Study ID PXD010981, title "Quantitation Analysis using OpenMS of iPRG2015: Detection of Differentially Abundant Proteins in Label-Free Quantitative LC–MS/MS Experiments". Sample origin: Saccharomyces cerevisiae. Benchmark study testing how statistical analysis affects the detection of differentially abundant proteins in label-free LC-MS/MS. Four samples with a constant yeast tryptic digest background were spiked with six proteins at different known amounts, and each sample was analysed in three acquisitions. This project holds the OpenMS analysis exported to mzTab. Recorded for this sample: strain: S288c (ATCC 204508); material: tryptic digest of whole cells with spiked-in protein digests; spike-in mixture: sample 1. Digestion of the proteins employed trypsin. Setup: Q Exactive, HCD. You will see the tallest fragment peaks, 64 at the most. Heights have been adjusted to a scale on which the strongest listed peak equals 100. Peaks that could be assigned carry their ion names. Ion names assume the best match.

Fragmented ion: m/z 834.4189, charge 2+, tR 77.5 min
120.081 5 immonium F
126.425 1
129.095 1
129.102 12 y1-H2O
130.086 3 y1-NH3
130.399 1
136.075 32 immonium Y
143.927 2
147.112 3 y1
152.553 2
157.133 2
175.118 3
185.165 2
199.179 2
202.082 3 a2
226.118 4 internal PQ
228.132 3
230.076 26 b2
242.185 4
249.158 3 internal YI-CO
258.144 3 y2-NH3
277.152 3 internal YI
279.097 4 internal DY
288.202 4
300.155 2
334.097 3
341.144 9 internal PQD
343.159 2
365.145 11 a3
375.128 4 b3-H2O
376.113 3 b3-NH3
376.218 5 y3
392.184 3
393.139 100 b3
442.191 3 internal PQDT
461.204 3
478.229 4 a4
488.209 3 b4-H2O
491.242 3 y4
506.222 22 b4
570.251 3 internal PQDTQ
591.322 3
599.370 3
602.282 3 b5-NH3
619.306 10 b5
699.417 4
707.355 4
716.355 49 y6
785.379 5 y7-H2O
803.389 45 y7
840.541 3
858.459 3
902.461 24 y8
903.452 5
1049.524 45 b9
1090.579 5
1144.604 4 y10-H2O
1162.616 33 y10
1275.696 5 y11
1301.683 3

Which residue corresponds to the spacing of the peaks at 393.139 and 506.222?
For a gap of 113.083, the match is leucine or isoleucine (L/I), with residue mass 113.084.

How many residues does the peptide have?
14 residues.

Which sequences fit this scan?
NDYIIFVSPQDTQK 99%

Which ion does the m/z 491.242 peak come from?
It is y4 at m/z 491.242: the last 4 residues (DTQK), charge 1+.

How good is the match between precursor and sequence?
The deviation from the calculated m/z of 834.4174 is +1.8 ppm.

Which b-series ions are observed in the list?
b2, b3, b4, b5 and b9.

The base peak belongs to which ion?
Identity of m/z 393.139: b3 - the first 3 residues (NDY), charge 1+.